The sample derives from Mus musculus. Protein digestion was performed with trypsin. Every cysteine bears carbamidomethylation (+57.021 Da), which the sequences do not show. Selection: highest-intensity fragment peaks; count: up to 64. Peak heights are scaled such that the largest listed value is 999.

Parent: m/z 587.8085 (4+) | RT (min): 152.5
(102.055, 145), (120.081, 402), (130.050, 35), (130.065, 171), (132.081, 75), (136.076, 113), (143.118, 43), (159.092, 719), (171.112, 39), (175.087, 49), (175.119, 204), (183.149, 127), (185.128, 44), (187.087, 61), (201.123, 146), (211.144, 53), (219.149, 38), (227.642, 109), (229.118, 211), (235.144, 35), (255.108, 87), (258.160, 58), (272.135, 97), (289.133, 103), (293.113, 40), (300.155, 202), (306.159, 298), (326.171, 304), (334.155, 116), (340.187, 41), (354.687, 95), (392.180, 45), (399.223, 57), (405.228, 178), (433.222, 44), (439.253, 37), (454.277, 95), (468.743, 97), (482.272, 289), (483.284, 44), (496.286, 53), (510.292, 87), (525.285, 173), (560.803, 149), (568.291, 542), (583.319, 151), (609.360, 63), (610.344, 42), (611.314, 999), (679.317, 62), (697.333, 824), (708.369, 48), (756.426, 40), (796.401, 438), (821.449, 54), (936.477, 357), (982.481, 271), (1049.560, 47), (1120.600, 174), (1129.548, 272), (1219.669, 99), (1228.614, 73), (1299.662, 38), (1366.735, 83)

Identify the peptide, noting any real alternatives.
DRPIEPLDLAVFWVEYVMR
Conf.: 99%

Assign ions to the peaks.
175.12 (y1), 306.16 (y2), 405.23 (y3), 568.29 (y4), 697.33 (y5), 796.40 (y6), 982.48 (y7), 1129.55 (y8), 1228.61 (y9), 1299.66 (y10), 272.14 (b2), 482.27 (b4), 611.31 (b5), 708.37 (b6), 354.69 (b6++), 821.45 (b7), 936.48 (b8), 468.74 (b8++), 1049.56 (b9), 525.29 (b9++), 1120.60 (b10), 560.80 (b10++), 1219.67 (b11), 1366.74 (b12), 289.13 (y2-NH3), 679.32 (y5-H2O), 255.11 (b2-NH3), 454.28 (a4), 583.32 (a5), 143.12 (int AV-CO), 171.11 (int AV), 183.15 (int PI-CO), 185.13 (int LA), 201.12 (int LD-CO), 211.14 (int PI), 229.12 (int LD), 293.11 (int EY), 300.16 (int DLA), 326.17 (int PLD), 334.16 (int FW), 340.19 (int PIE), 392.18 (int VEY), 399.22 (int DLAV), 433.22 (int VFW), 439.25 (int PLDL), 496.29 (int RPIE), 510.29 (int PLDLA), 609.36 (int PLDLAV), 102.06 (E immonium), 120.08 (F immonium), 136.08 (Y immonium), 159.09 (W immonium)